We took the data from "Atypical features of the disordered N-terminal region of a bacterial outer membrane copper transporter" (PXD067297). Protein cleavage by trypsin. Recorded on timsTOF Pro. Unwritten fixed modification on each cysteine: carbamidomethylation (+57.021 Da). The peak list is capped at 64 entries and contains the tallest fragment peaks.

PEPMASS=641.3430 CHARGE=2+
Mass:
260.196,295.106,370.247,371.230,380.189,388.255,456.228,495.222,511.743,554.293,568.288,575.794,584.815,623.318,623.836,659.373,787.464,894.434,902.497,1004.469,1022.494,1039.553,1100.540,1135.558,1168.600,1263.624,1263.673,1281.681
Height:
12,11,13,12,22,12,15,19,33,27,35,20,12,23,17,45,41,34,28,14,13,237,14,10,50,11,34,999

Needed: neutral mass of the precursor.
From (m/z − 1.00728) × 2 we get 1280.671 Da.

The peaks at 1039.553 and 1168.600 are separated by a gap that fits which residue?
A residue mass of 129.043, that of glutamate (E), matches the observed gap of 129.047.

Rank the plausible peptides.
LEHDKGVDQLK
Match probability: 99%

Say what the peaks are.
260.196 is y2; 370.247 is y3-18; 371.230 is y3-17; 380.189 is b3; 388.255 is y3; 495.222 is b4; 511.743 is b9^2; 568.288 is b10^2; 575.794 is y10-18^2; 623.318 is b5; 659.373 is y6; 787.464 is y7; 894.434 is b8; 902.497 is y8; 1004.469 is b9-18; 1022.494 is b9; 1039.553 is y9; 1135.558 is b10; 1168.600 is y10; 1281.681 is precursor

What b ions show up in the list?
b3, b4, b5, b8, b9 and b10.